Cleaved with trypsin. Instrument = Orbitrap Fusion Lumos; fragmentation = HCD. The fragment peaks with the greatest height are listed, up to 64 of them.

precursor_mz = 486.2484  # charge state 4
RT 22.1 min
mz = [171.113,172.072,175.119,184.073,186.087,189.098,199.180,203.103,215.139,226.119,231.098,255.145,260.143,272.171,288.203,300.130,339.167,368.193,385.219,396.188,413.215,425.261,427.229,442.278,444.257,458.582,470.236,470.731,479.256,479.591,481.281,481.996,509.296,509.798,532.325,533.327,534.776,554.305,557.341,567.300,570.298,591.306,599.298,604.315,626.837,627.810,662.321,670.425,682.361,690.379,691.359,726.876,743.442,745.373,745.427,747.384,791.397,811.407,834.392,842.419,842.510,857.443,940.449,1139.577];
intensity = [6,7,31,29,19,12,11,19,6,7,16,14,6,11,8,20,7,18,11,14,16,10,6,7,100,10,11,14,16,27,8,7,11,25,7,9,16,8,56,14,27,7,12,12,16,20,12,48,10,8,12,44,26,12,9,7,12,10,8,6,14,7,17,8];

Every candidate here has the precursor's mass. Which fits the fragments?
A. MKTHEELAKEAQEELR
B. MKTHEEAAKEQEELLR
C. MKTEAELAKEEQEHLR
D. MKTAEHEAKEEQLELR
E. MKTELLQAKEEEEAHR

Pick C, MKTEAELAKEEQEHLR. b and y ions that find a matching peak: 10 for A, 5 for B, 17 for C, 6 for D and 5 for E.

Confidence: 99%
What each peak is: y1 175.12, b2 260.14, y2 288.20, y3 425.26, y7++ 470.73, parent-NH3++++ 482.00, y8++ 534.78, y4 554.31, y9++ 570.30, y15+++ 604.32, y10++ 626.84, y5 682.36, y11++ 691.36, y12++ 726.88, y13++ 791.40, y6 811.41, y7 940.45, y9 1139.58